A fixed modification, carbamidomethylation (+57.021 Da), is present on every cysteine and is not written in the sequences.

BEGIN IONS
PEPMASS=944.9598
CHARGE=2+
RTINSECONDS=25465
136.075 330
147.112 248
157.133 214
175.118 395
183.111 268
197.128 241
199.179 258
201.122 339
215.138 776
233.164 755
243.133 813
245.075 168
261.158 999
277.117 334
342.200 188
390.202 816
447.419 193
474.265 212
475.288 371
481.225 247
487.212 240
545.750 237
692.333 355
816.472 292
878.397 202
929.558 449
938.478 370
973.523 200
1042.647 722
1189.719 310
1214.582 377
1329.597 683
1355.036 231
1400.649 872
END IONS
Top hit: IFEVADEFFVSMGLER, secure
Mods: none | Molecular formula: C87H129N19O26S | Precursor error: -1.4 ppm | Bonds covered: 9 of 15 | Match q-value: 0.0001 | From protein: Angiotensin-converting enzyme (TRIADDRAFT_37492, B3RUA8) | Residues: 789-804 | Order taken from the database: I1-F2, E7-F8, F9-V10, S11-M12, G13-E15
Matched peaks: 175.118 = y1, 233.164 = a2, 245.075 = internal DE, 261.158 = b2, 277.117 = internal FE, 390.202 = b3, 474.265 = y4, 692.333 = y6, 938.478 = y8, 1214.582 = y10, 1329.597 = y11, 1400.649 = y12
Likely co-fragmented peptide: EIVDNEFILDLLTNLK, charge 2, m/z 945.02; its peaks: 147.112 = y1, 243.133 = b2, 342.200 = b3, 475.288 = y4, 929.558 = y8, 1042.647 = y9, 1189.719 = y10

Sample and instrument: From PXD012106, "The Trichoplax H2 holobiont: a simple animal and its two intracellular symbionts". The sample material stems from Trichoplax sp. H2. Conditions of this sample: material: whole animals. Enzyme used for proteolysis: trypsin. Acquired on Q Exactive with HCD.